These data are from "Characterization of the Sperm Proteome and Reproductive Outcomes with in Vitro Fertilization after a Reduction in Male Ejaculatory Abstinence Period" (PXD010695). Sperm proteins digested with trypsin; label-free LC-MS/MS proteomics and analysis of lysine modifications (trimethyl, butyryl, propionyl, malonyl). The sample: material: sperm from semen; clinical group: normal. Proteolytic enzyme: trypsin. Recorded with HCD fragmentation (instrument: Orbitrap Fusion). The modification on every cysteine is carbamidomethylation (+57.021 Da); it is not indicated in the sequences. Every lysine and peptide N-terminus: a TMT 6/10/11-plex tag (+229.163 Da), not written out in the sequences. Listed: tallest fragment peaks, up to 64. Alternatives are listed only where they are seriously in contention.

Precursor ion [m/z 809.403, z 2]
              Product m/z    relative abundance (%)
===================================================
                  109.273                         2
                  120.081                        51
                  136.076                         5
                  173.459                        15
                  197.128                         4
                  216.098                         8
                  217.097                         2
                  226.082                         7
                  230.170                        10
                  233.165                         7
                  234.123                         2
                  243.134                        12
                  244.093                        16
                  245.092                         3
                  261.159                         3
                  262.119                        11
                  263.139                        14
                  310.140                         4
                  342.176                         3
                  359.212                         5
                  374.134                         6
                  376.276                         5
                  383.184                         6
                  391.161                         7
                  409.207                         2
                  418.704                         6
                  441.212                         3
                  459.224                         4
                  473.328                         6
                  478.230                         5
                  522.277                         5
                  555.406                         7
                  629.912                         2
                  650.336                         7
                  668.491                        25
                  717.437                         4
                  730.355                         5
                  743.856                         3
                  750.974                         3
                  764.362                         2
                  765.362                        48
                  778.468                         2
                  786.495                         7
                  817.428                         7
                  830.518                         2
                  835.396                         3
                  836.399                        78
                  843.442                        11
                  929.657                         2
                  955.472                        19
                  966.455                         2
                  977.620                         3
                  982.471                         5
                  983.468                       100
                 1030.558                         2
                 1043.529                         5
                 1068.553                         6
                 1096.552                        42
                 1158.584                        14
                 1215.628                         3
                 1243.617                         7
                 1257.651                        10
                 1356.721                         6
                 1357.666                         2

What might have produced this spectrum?
EYQDAFLFNEL, 99%

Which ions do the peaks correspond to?
120.081: imm F | 136.076: imm Y | 216.098: internal QD-CO | 230.170: intact tag | 233.165: internal FL-CO | 234.123: internal FN-CO | 243.134: y2-H2O | 244.093: internal QD | 261.159: internal FL | 262.119: internal FN | 359.212: b1 | 391.161: internal FNE | 522.277: b2 | 650.336: b3 | 765.362: b4 | 836.399: b5 | 955.472: a6 | 983.468: b6 | 1068.553: a7 | 1096.552: b7 | 1215.628: a8 | 1243.617: b8 | 1357.666: b9

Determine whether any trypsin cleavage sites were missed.
It has none.